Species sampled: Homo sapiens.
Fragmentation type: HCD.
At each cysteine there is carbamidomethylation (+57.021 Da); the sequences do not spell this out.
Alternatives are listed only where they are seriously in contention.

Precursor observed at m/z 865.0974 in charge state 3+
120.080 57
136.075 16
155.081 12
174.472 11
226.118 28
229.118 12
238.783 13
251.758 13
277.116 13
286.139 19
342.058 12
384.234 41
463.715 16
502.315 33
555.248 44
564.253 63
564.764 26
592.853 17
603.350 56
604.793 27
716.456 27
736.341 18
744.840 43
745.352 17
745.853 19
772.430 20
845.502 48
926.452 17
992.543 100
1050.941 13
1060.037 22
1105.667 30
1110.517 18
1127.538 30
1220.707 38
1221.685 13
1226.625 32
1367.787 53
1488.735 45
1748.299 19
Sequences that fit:
1. NRIPESGGDNSVFDIFELTGAARK [90%]
Mods: none | Elemental formula: C112H177N33O38 | Monoisotopic mass: 2592.2932 Da | Precursor error: -8.8 ppm | Intensity explained: 45% | Neutral mass: 2592.270 Da
Peak labels: y5+ (502.315); y6+ (603.350); y9+ (992.543); b3+ (384.234); b9++ (463.715); b11++ (564.253); b14++ (744.840); b21++ (1110.517); b11-H2O++ (555.248); b12-H2O++ (604.793); int(DI) (229.118); int(FE) (277.116); F immonium (120.080)